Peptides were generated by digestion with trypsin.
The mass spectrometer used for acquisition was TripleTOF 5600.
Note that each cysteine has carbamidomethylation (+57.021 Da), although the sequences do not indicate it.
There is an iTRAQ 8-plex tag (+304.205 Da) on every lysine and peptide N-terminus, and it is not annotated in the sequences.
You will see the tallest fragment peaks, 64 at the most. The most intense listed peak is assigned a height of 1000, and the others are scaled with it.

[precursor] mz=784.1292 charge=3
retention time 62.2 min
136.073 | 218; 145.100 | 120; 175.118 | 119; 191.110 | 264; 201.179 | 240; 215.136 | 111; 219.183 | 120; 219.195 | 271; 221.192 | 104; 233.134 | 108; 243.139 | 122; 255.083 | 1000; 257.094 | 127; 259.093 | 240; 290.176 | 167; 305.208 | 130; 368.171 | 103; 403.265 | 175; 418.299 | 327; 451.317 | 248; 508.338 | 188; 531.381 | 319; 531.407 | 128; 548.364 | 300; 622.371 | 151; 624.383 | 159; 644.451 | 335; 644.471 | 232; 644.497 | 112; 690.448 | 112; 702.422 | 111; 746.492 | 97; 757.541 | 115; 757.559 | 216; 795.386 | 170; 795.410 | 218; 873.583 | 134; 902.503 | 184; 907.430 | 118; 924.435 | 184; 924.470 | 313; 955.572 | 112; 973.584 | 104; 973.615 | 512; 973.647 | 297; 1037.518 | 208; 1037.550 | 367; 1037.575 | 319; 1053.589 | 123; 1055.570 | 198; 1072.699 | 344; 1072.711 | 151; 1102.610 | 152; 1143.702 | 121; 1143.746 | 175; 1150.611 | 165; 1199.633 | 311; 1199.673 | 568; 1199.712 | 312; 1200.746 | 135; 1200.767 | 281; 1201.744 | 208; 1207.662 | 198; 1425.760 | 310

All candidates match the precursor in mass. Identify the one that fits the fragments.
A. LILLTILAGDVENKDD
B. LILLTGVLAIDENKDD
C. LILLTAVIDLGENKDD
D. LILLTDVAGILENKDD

Best fit: D
Matched b and y ions by option: 6 for A, 6 for B, 6 for C and 13 for D.

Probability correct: 0.99
Interpreted peaks: b6 at 973.62, y6 at 1037.55, b7 at 1072.70, b1 at 418.30, b2 at 531.38, y5 at 924.47, b3 at 644.47, y4 at 795.41, y8 at 1207.66, b8 at 1143.75, y7 at 1150.61, b9 at 1200.75, y5-17 at 907.43, b4 at 757.54